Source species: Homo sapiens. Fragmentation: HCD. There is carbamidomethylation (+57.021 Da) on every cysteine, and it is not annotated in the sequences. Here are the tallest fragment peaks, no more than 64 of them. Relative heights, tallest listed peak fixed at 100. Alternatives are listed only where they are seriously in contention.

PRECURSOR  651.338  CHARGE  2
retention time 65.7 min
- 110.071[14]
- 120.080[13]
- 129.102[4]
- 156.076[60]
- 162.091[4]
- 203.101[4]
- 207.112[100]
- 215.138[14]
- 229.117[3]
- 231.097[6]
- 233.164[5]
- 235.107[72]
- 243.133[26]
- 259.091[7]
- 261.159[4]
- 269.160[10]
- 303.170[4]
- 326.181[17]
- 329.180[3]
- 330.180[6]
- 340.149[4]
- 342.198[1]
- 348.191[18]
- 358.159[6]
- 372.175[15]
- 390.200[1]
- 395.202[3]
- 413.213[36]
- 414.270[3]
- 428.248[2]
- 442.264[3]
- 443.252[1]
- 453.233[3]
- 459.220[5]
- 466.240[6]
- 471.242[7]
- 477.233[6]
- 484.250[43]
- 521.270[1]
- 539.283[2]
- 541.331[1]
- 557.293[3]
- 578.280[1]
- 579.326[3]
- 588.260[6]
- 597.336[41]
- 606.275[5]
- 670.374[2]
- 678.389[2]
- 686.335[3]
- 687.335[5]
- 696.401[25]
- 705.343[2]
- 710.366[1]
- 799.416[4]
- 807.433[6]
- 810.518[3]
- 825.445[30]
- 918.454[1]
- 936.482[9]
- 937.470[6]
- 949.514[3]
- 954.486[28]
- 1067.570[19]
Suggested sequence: SFLEEVLASGLH (very strong)
PTMs: none; Formula: C59H92N14O19; Theoretical neutral mass: 1300.6663 Da; Share of listed intensity explained: 92%; Protein match: Vacuolar protein sorting-associated protein 45 (VPS45, Q9NRW7); Neutral mass: 1300.661 Da; Order not fixed by the main ion series: S1-F2
Fragment matches: 156.076 [y1], 269.160 [y2], 326.181 [y3], 413.213 [y4], 484.250 [y5], 597.336 [y6], 696.401 [y7], 825.445 [y8], 954.486 [y9], 1067.570 [y10], 235.107 [b2], 348.191 [b3], 477.233 [b4], 606.275 [b5], 705.343 [b6], 395.202 [y4-H2O], 466.240 [y5-H2O], 579.326 [y6-H2O], 678.389 [y7-H2O], 807.433 [y8-H2O], 936.482 [y9-H2O], 330.180 [b3-H2O], 459.220 [b4-H2O], 588.260 [b5-H2O], 687.335 [b6-H2O], 207.112 [a2], 578.280 [a5], 215.138 [LE-CO internal], 229.117 [EV internal], 231.097 [EE-CO internal], 233.164 [FL-CO internal], 243.133 [LE internal], 259.091 [EE internal], 261.159 [FL internal], 329.180 [LASG internal], 340.149 [EEV-H2O internal], 342.198 [EVL internal], 358.159 [EEV internal], 372.175 [LEE internal], 390.200 [FLE internal], 471.242 [LEEV internal], 110.071 [H immonium], 120.080 [F immonium]